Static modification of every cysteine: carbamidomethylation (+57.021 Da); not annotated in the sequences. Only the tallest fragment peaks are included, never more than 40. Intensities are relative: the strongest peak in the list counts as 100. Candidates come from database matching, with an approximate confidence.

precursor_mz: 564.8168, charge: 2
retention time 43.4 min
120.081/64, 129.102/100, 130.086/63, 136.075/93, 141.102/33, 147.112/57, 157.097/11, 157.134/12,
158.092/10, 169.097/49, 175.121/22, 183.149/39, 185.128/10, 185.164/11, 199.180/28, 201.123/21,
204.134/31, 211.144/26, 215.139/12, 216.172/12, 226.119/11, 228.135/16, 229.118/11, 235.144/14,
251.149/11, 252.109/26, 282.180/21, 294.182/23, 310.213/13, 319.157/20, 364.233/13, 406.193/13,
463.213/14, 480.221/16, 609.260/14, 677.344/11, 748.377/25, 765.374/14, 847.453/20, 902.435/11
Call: APIVAITGSN[+0.9840]GK
How sure: 0.98
Other contenders: none found
Modifications: deamidation on N10; Formula: C49H85N13O17; Calculated mass: 1127.6186 Da; Precursor mass error: +0.4 ppm; Matched intensity: 46%; Backbone bonds with an ion: 9 of 11; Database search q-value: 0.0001; Source protein: UDP-N-acetylmuramoylalanine--D-glutamate ligase (murD, B4F113); Protein positions: 105-116; Neutral mass: 1127.619 Da; Order not shown by the fragments: A1-P2, I6-T7
Peaks accounted for:
120.081/64 <unassigned>, 129.102/100 <y1-18>, 130.086/63 <y1-17>, 136.075/93 <unassigned>, 141.102/33 <a2>, 147.112/57 <y1>, 157.097/11 <unassigned>, 157.134/12 <unassigned>,
158.092/10 <unassigned>, 169.097/49 <b2>, 175.121/22 <unassigned>, 183.149/39 <unassigned>, 185.128/10 <unassigned>, 185.164/11 <unassigned>, 199.180/28 <unassigned>, 201.123/21 <unassigned>,
204.134/31 <y2>, 211.144/26 <unassigned>, 215.139/12 <unassigned>, 216.172/12 <unassigned>, 226.119/11 <unassigned>, 228.135/16 <unassigned>, 229.118/11 <unassigned>, 235.144/14 <unassigned>,
251.149/11 <unassigned>, 252.109/26 <unassigned>, 282.180/21 <b3>, 294.182/23 <unassigned>, 310.213/13 <internal PIV>, 319.157/20 <y3>, 364.233/13 <unassigned>, 406.193/13 <y4>,
463.213/14 <y5>, 480.221/16 <unassigned>, 609.260/14 <unassigned>, 677.344/11 <y7>, 748.377/25 <y8>, 765.374/14 <unassigned>, 847.453/20 <y9>, 902.435/11 <unassigned>

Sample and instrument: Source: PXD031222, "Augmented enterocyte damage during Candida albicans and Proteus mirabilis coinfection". Species in the dataset: Candida albicans and Proteus mirabilis HI4320. Sample conditions: strain: HI4320; medium: KBM cell culture medium; treatment: none (unconditioned medium); time: 5 h. Cleaved with trypsin. Acquisition was done on Q Exactive HF.